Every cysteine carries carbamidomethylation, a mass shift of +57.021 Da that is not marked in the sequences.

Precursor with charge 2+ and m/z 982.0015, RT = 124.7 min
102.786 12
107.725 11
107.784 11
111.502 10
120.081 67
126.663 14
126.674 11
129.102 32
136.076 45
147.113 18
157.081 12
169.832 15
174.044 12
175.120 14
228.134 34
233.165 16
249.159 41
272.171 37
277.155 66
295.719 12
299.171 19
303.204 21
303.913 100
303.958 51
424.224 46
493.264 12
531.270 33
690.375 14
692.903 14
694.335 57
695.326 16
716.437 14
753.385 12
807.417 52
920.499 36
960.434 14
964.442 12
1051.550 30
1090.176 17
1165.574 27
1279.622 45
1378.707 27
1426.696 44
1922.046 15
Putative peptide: YLFLFNNMLLYCVPR (99%)
Mods: only the fixed ones | Calculated monoisotopic mass: 1961.9896 Da | Intensity explained: 53% | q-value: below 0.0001 | Measured neutral mass: 1961.988 Da | Residues whose order the peaks leave open: Y1-L2, C12-V13
Fragment matches: 175.120 = y1; 272.171 = y2; 531.270 = y4; 694.335 = y5; 807.417 = y6; 920.499 = y7; 1051.550 = y8; 1165.574 = y9; 1279.622 = y10; 1426.696 = y11; 277.155 = b2; 424.224 = b3; 249.159 = a2; 120.081 = Imm-F; 136.076 = Imm-Y

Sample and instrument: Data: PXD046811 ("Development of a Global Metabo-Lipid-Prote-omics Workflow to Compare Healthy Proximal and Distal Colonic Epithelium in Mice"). Sample: Mus musculus. Sample details: genotype: wild type; health: healthy. The proteins had been digested by trypsin. Acquired on Q Exactive HF-X with HCD.